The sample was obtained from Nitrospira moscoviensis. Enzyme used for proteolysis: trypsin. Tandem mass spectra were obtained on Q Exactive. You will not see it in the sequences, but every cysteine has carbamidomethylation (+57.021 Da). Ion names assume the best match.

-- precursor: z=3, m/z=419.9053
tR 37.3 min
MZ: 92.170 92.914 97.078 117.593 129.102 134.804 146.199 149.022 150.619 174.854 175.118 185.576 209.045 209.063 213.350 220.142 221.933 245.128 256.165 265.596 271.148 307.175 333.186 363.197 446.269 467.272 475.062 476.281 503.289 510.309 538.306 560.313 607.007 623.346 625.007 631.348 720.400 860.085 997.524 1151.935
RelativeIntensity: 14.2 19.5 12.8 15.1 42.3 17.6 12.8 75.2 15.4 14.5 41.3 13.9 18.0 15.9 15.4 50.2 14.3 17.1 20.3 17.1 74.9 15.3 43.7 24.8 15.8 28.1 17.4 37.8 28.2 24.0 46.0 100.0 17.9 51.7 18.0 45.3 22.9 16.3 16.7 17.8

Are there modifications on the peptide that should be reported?
No modifications to list.

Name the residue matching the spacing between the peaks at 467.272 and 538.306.
Gap 71.034: alanine (A), residue mass 71.037.

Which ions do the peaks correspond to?
175.118 -> y1 +R | 363.197 -> y3 +TS | 476.281 -> y4 +I | 623.346 -> y5 +F | 720.400 -> y6 +P | 271.148 -> b2 +RN | 467.272 -> b4 +PV | 538.306 -> b5 +A | 510.309 -> a5

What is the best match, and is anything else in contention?
RNPVAPFITSR, probability 0.99

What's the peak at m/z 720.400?
You are looking at y6 at m/z 720.400, which corresponds to the last 6 residues (PFITSR), charge 1+.

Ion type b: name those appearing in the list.
b2, b4 and b5.